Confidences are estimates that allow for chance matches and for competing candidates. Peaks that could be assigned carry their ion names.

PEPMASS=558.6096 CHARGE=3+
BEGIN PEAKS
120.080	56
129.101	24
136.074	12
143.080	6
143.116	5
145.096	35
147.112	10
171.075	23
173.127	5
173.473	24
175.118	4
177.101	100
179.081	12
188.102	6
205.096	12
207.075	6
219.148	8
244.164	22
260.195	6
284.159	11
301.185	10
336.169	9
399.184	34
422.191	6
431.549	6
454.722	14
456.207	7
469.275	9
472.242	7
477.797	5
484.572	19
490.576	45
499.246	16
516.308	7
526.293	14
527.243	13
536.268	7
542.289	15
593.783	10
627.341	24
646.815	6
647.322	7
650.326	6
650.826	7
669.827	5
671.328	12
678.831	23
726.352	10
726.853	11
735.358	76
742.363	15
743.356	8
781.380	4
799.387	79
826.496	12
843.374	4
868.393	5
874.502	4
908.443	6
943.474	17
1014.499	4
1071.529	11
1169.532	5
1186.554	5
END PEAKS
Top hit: no reliable match
Precursor neutral mass: 1672.807 Da

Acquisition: The biological source of the sample is Labeo rohita. Sample details: material: intestine tissue; treatment: vehicle (PBS injection); time: 48 hours post infection. The digest was prepared with trypsin. Spectra were recorded on Orbitrap Fusion using HCD fragmentation.